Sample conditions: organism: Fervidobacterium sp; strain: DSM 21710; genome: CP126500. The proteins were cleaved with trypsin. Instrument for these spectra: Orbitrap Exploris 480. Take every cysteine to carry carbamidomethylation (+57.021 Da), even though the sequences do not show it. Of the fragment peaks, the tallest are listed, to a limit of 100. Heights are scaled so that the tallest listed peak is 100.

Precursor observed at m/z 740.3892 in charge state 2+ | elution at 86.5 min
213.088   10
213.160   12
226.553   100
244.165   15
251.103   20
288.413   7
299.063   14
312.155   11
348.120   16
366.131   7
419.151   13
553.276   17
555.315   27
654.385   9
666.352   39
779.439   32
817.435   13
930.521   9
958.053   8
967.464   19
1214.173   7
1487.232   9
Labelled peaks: 244.165: y2; 555.315: y5; 654.385: y6; 817.435: y7; 930.521: y8; 366.131: b3; 348.120: b3-H2O; 419.151: b4-H2O; 251.103: a2; 312.155: internal VPD
Best candidate: DYSAILYVPDVPK (99%)
PTMs: none
Formula: C70H106N14O21
Calculated monoisotopic mass: 1478.7657 Da
Error: -1.2 ppm
Explained intensity: 34%
Bond coverage: 6 of 12
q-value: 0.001
Order taken from the database: D1-S3, A4-I5, P9-V11, P12-K13